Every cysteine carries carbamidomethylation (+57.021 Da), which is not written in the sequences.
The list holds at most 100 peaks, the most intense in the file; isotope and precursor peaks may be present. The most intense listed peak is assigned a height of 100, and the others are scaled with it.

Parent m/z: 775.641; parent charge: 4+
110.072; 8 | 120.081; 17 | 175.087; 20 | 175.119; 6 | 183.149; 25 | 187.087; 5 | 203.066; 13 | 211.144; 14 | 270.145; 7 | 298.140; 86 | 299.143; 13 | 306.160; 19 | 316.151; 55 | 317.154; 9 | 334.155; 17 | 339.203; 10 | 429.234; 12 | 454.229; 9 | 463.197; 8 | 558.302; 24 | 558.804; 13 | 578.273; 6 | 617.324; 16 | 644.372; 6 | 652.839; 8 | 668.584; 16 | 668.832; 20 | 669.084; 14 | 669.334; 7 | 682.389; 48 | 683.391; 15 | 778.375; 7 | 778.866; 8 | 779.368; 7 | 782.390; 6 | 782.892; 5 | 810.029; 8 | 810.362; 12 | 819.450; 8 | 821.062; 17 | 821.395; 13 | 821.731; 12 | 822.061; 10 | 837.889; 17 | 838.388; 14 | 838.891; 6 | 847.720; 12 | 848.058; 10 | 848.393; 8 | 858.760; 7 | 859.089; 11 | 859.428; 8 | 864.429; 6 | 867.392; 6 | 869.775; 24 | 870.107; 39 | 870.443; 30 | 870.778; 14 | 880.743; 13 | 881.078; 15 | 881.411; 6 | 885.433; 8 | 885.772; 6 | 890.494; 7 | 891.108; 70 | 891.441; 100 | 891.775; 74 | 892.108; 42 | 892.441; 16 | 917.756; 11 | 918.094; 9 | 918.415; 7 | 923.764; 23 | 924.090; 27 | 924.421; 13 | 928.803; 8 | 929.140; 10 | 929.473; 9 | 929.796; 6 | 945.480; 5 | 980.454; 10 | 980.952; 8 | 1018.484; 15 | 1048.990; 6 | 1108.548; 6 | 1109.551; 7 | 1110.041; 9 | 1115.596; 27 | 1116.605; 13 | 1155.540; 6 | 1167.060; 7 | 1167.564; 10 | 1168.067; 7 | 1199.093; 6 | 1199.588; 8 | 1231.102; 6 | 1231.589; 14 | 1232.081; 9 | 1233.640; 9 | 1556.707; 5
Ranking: {"DSLLPLQDTAYRYPGFM(+15.99)PQAHPGLGGGPK": "secure"}
PTMs: oxidation on M17
Elemental formula: C140H211N37O41S
Monoisotopic mass: 3098.5284 Da
Cleavages seen: 11 of 28
Protein match: Transcription factor Gibbin (AHDC1, Q5TGY3)
Position in protein: 1554-1582
Precursor neutral mass: 3098.535 Da
Stretches of unproven order: D1-S2, T9-Y13, P14-M17, P18-A20, P22-K29
Identified fragments: 891.441 y(25)³⁺ 13C, 298.140 b(3)-H2O, 891.775 y(25)³⁺ 13C2, 891.108 y(25)³⁺, 316.151 b(3), 682.389 y(8), 892.108 y(25)³⁺ 13C3, 1115.596 y(12), 183.149 internal LP-CO, 558.302 y(12)²⁺, 821.062 y(23)³⁺, 120.081 imm. F, 683.391 y(8) 13C, 211.144 internal LP, 821.395 y(23)³⁺ 13C, 299.143 b(3)-H2O 13C, 558.804 y(12)²⁺ 13C, 203.066 b(2), 1116.605 y(12) 13C, 821.731 y(23)³⁺ 13C2, 429.234 b(4), 859.089 y(24)³⁺ 13C, 339.203 internal PLQ, 929.140 y(26)³⁺ 13C, 822.061 y(23)³⁺ 13C3, 1167.564 y(22)²⁺ 13C, 317.154 b(3) 13C, 454.229 internal PLQD, 929.473 y(26)³⁺ 13C2, 110.072 imm. H, 928.803 y(26)³⁺, 819.450 y(9), 859.428 y(24)³⁺ 13C2, 1167.060 y(22)²⁺, 1168.067 y(22)²⁺ 13C2, 858.760 y(24)³⁺, 778.375 y(22)³⁺, 1109.551 y(21)²⁺, 782.390 y(16)²⁺, 782.892 y(16)²⁺ 13C

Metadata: Sample species: Homo sapiens. Digestion: trypsin. The experiment used HCD for fragmentation.